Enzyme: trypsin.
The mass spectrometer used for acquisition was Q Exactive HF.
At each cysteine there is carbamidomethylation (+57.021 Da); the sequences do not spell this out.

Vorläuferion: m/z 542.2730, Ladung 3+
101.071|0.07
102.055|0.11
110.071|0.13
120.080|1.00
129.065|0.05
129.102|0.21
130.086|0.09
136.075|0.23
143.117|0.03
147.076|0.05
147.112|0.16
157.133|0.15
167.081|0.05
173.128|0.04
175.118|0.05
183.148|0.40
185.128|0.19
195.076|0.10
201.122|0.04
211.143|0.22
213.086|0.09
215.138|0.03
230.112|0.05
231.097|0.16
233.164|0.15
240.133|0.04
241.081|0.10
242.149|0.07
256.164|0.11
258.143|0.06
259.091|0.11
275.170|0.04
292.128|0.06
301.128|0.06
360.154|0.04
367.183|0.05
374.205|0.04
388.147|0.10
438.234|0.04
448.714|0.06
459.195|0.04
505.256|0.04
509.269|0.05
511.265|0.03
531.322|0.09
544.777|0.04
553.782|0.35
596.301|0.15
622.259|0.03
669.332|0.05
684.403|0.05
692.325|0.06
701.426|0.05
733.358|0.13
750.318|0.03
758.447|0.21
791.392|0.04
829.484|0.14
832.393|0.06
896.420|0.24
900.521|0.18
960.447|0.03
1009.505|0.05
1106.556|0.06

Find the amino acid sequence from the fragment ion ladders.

For precursor m/z 542.2730 and charge 3+: neutral mass 1623.797 Da.

y series, C-terminal residue first, counted from water plus a proton (19.018):
y1 147.112: +128.094 = K
y2 275.170: +128.058 = Q
y3 438.234: +163.064 = Y
y4 509.269: +71.035 = A
y5 596.301: +87.032 = S
y6 733.358: +137.057 = H
y7 896.420: +163.062 = Y
y8 1009.505: +113.085 = L/I
y9 1106.556: +97.051 = P
What remains between the final y ion and the whole peptide (MH+)? 518.25 = a stretch of undetermined residues

These steps get as far as [gap 518.25]PLYHSAYQK, leaving the gaps open. I and L are not distinguished.

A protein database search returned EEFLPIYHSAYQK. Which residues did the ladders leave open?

Gap 518.25 -> EEFL (518.238)
The peptide's calculated mass is 1623.793 Da.

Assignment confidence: 0.99
Explained peaks: 101.071 = imm. Q; 102.055 = a_1; 110.071 = imm. H; 120.080 = imm. F; 129.102 = y_1-H2O; 130.086 = y_1-NH3; 136.075 = imm. Y; 147.112 = y_1; 183.148 = internal LP-CO; 211.143 = internal LP; 231.097 = a_2; 241.081 = b_2-H2O; 258.143 = y_2-NH3; 259.091 = b_2; 275.170 = y_2; 292.128 = internal YQ; 301.128 = internal YH; 367.183 = y_6(2+); 374.205 = internal PIY; 388.147 = b_3-H2O; 438.234 = y_3; 448.714 = y_7(2+); 459.195 = internal YHSA; 505.256 = y_8(2+); 509.269 = y_4; 511.265 = internal PIYH; 544.777 = y_9-H2O(2+); 553.782 = y_9(2+); 596.301 = y_5; 669.332 = internal PIYHSA; 733.358 = y_6; 896.420 = y_7; 1009.505 = y_8; 1106.556 = y_9